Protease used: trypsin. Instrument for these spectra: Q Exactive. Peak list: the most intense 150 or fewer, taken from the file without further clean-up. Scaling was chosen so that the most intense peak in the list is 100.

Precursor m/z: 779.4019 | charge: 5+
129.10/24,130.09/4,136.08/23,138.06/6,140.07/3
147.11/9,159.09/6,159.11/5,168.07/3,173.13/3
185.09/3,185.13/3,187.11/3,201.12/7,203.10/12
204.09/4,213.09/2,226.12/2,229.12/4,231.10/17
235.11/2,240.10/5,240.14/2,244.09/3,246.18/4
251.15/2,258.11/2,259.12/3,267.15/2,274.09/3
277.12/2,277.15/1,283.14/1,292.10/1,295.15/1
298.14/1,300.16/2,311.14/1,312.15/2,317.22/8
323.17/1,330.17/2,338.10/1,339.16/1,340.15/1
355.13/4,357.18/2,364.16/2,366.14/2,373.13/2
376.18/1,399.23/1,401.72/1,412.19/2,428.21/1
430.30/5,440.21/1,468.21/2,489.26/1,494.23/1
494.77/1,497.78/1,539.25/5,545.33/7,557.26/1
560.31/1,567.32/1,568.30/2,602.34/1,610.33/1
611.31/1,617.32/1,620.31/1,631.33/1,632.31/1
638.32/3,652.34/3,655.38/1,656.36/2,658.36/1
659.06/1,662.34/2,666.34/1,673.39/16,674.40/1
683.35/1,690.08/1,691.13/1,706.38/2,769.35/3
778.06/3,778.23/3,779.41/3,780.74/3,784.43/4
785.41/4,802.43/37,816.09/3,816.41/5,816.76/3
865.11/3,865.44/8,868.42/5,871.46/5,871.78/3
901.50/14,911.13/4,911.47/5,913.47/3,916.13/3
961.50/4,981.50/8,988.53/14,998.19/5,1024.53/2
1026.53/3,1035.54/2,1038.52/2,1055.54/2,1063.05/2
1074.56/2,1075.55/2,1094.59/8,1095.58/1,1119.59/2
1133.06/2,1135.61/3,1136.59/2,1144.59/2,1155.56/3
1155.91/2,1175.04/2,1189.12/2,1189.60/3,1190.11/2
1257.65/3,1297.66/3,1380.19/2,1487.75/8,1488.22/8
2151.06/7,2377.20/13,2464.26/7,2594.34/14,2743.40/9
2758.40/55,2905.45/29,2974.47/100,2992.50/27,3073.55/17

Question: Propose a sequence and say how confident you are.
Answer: {"TEVSTNHVLIYFEELTHHILSFFFSVEQDIAVK": "99%"}

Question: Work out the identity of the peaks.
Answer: y1 at 147.11; y2 at 246.18; y3 at 317.22; y3^2+ at 159.11; y4 at 430.30; y5 at 545.33; y6 at 673.39; y7 at 802.43; y7^2+ at 401.72; y8 at 901.50; y9 at 988.53; y9^2+ at 494.77; y10 at 1135.61; y10^2+ at 568.30; b2 at 231.10; b3 at 330.17; b7 at 769.35; b8 at 868.42; b9 at 981.50; b10 at 1094.59; b11 at 1257.65; b18 at 2151.06; b20^2+ at 1189.12; b21 at 2464.26; b23 at 2758.40; b24 at 2905.45; b25 at 2992.50; y1-H2O at 129.10; y1-NH3 at 130.09; y6-H2O at 655.38; y6-NH3 at 656.36; y7-H2O at 784.43; y7-NH3 at 785.41; b2-H2O at 213.09; b3-H2O at 312.15; b22-NH3^2+ at 1297.66; b25-H2O at 2974.47; b25-H2O^2+ at 1487.75; b26-H2O at 3073.55; a2 at 203.10; int LS-CO at 173.13; int IA at 185.13; int VS at 187.11; int LS at 201.12; int EV at 229.12; int SF at 235.11; int EQ-H2O at 240.10; int QD at 244.09; int HI at 251.15; int EQ at 258.11; int FF-CO at 267.15; int FE at 277.12; int IY at 277.15; int YF-CO at 283.14; int FF at 295.15; int DIA at 300.16; int YF at 311.14; int VEQ-H2O at 339.16; int EQD-H2O at 355.13; int VEQ at 357.18; int EQD at 373.13; int DIAV at 399.23; int QDIA at 428.21; int LTHH at 489.26; immonium Y at 136.08; y6 M+1 at 674.40; b10 M+1 at 1095.58

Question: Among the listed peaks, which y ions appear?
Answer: y1, y2, y3, y4, y5, y6, y7, y8, y9 and y10.